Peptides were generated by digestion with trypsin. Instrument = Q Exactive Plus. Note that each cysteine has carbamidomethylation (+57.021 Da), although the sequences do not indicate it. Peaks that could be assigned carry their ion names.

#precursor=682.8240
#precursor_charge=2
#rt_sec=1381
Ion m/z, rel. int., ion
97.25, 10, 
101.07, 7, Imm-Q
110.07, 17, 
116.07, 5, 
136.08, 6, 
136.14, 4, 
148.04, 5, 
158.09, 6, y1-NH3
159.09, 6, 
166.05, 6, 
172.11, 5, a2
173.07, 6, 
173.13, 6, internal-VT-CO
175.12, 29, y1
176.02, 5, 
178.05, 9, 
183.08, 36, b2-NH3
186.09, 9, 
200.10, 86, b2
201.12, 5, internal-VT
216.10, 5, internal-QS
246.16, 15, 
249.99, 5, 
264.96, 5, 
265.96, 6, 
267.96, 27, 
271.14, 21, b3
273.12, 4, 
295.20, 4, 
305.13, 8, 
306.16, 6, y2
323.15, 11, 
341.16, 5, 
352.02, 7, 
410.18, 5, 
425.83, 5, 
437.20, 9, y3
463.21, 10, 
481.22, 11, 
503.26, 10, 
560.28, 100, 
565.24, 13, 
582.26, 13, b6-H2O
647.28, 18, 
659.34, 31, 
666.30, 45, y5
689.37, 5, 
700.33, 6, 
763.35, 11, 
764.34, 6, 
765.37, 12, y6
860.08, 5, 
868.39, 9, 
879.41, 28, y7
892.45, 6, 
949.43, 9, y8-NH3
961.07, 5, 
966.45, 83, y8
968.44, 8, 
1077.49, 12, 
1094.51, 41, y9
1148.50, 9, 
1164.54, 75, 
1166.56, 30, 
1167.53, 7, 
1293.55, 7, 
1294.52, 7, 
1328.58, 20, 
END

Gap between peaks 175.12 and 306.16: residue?
Taking the difference yields 131.04, in agreement with methionine (M), residue mass 131.04.

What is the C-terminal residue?
R, arginine.

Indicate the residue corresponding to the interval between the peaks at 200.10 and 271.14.
The separation is 71.04, consistent with alanine (A) at residue mass 71.04.

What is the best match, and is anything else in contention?
AQAQSNVTQMMR
Match probability: 0.99

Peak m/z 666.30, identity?
The peak at m/z 666.30 is the ion y5, which here means the last 5 residues (TQMMR), charge 1+.